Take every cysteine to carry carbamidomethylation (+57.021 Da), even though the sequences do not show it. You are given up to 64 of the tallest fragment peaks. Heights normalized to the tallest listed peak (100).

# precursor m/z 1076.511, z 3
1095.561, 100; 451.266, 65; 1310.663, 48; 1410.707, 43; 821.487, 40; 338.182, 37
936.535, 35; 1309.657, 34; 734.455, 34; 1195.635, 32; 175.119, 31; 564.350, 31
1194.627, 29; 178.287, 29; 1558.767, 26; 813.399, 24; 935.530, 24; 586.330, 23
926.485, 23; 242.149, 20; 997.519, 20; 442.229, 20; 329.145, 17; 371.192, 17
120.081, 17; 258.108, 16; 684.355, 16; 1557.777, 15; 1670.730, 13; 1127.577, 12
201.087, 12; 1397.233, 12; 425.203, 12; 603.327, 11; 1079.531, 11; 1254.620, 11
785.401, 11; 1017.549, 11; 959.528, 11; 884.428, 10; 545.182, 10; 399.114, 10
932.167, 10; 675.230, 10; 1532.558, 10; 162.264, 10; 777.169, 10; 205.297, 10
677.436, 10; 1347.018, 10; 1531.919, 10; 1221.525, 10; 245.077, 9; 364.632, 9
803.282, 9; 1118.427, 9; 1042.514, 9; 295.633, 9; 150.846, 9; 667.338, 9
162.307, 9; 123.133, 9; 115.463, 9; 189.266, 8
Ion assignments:
1095.56 → y9
451.27 → y3
1310.66 → y11 iso1
1410.71 → y12
821.49 → y7
338.18 → y2
1309.66 → y11
734.46 → y6
1195.64 → y10 iso1
175.12 → y1
564.35 → y4
1194.63 → y10
813.40 → b7
935.53 → y8
926.49 → b8
242.15 → b2
997.52 → b9
442.23 → b4
329.15 → internal QEA
371.19 → b3
120.08 → immonium F
258.11 → internal QE
684.36 → b6
1557.78 → y13
1670.73 → b15
201.09 → internal EA
425.20 → b4-NH3
1254.62 → b11
785.40 → a7
677.44 → y5
245.08 → internal DE
Peptide candidates:
1. IQEALEELAEQGDDEFTDVCNSGLLLYR	0.99
PTMs: only the fixed ones
Formula: C138H215N35O52S
Intensity explained: 68%
Order taken from the database: I1-Q2, L5-E6, E10-Q11, G12-E15

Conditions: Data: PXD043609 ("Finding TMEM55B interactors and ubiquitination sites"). The sample comes from Homo sapiens. Conditions of this sample: strain: U2OS; material: cells; genotype: overexpression of TMEM55B-GFP; extract: GFP immunoprecipitation, gel bands. Digestion of the proteins employed trypsin. Instrument and fragmentation method: Orbitrap Fusion Lumos, HCD.